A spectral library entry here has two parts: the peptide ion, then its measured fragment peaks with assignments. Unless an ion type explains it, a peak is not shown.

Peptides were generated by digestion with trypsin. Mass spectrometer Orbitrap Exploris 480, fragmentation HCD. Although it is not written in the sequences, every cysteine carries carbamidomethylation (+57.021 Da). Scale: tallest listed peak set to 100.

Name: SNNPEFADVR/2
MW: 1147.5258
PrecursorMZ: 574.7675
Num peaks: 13
120.080 38 immonium F
175.118 47 y1
185.055 19 b2-17
202.081 67 b2
274.186 93 y2
299.098 13 b3-17
417.210 15 y7^2+
460.253 14 y4
607.317 30 y5
718.352 14 y6-18
736.359 18 y6
833.412 100 y7
947.457 22 y8
Confidence in the match: very strong, 99%

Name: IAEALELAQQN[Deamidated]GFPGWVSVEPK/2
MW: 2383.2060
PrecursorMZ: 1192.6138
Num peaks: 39
129.102 17 y1-18
147.112 19 y1
157.132 9 a2
185.127 39 b2
201.085 21 AE internal
215.138 12 LE-28 internal
226.153 14 y2-18
227.101 12 EP internal
243.132 19 LE internal
244.164 82 y2
272.123 31 AEA internal
314.169 55 b3
355.196 42 y3-18
357.211 11 a4
373.202 13 y3
385.206 66 b4
427.254 24 ALEL internal
443.212 15 EALE internal
470.293 14 a5
472.273 11 y4
498.289 40 b5
559.305 64 y5
609.316 14 b6-18
627.327 70 b6
658.373 31 y6
740.414 26 b7
811.457 15 b8
998.523 100 y9
1145.603 15 y10
1202.608 47 y11
1317.633 66 y12
1428.665 24 y13-17
1445.700 25 y13
1446.692 28 y13 13C
1556.733 26 y14-17
1573.755 25 y14
1644.801 36 y15
1757.879 12 y16
1886.908 10 y17
Confidence in the match: very strong, 99%

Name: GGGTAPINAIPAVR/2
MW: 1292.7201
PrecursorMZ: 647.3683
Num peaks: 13
175.118 24 y1
255.107 15 b4-18
273.117 9 b4
326.143 21 b5-18
396.222 12 APIN internal
442.275 38 y4
475.791 13 y9^2+
555.363 10 y5
626.398 14 y6
740.443 42 y7
853.534 12 y8
950.574 100 y9
1021.618 9 y10
Confidence in the match: very strong, 99%